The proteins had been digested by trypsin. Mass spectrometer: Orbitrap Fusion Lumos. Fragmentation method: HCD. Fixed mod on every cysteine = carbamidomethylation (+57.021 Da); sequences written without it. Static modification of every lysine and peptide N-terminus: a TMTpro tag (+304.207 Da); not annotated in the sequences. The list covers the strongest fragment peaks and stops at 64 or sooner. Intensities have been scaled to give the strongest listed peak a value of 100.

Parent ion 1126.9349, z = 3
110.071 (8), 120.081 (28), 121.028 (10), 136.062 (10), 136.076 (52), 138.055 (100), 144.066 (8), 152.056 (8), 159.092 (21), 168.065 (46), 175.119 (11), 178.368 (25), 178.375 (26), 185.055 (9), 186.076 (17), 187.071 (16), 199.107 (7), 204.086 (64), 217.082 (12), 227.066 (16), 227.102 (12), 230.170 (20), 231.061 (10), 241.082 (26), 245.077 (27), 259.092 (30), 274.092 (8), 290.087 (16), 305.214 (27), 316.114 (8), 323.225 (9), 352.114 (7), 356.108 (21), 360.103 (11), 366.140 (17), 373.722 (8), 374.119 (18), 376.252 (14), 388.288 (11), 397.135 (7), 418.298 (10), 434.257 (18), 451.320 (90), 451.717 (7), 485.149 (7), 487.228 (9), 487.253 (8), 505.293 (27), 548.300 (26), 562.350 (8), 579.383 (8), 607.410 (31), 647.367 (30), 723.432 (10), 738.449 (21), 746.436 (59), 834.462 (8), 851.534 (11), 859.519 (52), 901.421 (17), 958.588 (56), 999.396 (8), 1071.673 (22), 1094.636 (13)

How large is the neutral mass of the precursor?
The m/z less the proton mass (1.00728), all multiplied by 3, is 3377.783 Da.

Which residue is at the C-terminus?
Lysine (K)

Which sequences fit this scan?
AGDVVLVIPFQNPEEQDEGWLMGVK
Estimated confidence: secure, 99%

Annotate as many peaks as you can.
F immonium	120.081
W immonium	159.092
tag ion	305.214
b1	376.252
y1	451.320
int. PFQN	487.228
b3	548.300
y3	607.410
b4	647.367
y4	738.449
b5	746.436
y5	851.534
b6	859.519
b7	958.588
b8	1071.673
y7	1094.636

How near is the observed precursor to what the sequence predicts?
The m/z should be 1126.9348 in theory, so the error is +0.1 ppm.